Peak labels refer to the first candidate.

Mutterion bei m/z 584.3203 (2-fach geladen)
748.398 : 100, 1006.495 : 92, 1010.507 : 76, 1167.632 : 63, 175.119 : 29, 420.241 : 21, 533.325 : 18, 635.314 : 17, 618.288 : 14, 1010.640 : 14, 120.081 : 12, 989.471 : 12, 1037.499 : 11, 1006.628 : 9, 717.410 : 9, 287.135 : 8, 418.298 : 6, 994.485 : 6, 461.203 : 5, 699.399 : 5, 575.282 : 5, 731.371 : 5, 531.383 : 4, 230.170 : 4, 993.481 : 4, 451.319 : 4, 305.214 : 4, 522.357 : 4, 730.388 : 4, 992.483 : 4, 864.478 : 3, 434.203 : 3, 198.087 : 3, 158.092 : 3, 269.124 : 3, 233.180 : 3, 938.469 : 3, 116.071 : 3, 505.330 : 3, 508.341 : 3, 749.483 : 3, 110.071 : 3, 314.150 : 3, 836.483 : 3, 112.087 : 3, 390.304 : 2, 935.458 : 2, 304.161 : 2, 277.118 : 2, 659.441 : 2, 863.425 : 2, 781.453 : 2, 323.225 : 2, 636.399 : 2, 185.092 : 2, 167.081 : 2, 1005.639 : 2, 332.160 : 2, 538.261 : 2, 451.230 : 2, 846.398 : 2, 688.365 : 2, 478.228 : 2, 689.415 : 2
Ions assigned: y1 at 175.119, y2 at 304.161, y3 at 451.230, y4 at 538.261, y5 at 635.314, y6 at 748.398, b1 at 420.241, b2 at 533.325, b4 at 717.410, b5 at 864.478, y1-NH3 at 158.092, y2-NH3 at 287.135, y3-NH3 at 434.203, y5-NH3 at 618.288, y6-H2O at 730.388, y6-NH3 at 731.371, b4-H2O at 699.399, a2 at 505.330, a4 at 689.415, a5 at 836.483, p at 1167.632, int. PS-H2O at 167.081, int. PS at 185.092, int. FE at 277.118, int. PSF-H2O at 314.150, int. PSF at 332.160, int. PSFE at 461.203, imm(R-NH3) at 112.087, imm(F) at 120.081, whole tag at 305.214
Putative IDs:
1) [TMTpro]-DIPSFER	99%
Mods: a TMTpro tag on the N-terminus
Formula: C46[13C]7H83N11[15N]2O16
Precursor error: +0.4 ppm
Intensity explained: 54%
Bonds covered: 6 of 6
Protein match: 26S proteasome non-ATPase regulatory subunit 8 (Psmd8, F1LMQ3)
Organism: Rattus norvegicus
Precursor neutral mass: 1166.626 Da
Residues the ladder does not order: none

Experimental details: The analysed material came from Rattus norvegicus. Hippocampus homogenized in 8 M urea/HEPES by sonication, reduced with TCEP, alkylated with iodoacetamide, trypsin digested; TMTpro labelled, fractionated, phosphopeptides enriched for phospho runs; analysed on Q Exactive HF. Sample conditions: material: hippocampus; time: aged (70 weeks old at start); tmt mix: ethanol gavage and water gavage rats; fraction: 19. Proteins were subjected to digestion with trypsin. Measurements were performed with Q Exactive HF as the instrument.